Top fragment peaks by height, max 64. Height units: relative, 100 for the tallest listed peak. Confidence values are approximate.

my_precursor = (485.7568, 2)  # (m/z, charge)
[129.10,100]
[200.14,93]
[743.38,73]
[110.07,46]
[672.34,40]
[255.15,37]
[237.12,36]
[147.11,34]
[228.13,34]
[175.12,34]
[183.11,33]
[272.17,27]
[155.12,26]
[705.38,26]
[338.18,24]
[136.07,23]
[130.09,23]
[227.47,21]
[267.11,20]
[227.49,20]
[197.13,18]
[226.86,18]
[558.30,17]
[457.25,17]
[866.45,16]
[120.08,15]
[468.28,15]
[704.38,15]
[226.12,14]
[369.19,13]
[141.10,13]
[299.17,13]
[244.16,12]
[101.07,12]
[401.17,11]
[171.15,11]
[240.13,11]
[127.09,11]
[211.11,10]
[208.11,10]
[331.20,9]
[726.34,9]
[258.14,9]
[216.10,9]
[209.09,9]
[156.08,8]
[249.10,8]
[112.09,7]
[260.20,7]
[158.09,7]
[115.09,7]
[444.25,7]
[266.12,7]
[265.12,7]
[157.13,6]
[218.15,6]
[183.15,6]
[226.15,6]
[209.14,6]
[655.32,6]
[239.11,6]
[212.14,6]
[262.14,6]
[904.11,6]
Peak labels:
y1 +R 175.12
y2 +P 272.17
y4 +AN 457.25
y5 +T 558.30
y6 +N 672.34
y7 +A 743.38
b2 +NL 228.13
b3 +A 299.17
y1-NH3 158.09
y2-NH3 255.15
y3-NH3 369.19
y6-NH3 655.32
b2-NH3 211.11
a2 200.14
Imm-R-NH3 112.09
Candidate sequences:
1. NLANTANPR [firm, 99%]
PTMs: none | Chemical formula: C39H67N15O14 | Monoisotopic mass: 969.4992 Da | Error: -0.1 ppm | Intensity explained: 35% | Cleavages seen: 6 of 8 | Protein: CTTNBP2 N-terminal-like protein (CTTNBP2NL, Q9P2B4) | Protein's organism: Homo sapiens | Order taken from the database: N1-L2, A6-N7

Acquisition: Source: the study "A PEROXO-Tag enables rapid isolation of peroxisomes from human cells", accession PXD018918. Biological source: Homo sapiens. Recorded for this sample: strain: HEK293T; material: whole-cell lysate; extract: none (whole-cell digest); pool: Control-PEROXO and HA-PEROXO cells combined, high pH fractionated. The protease here was trypsin. Data were collected on Q Exactive HF-X.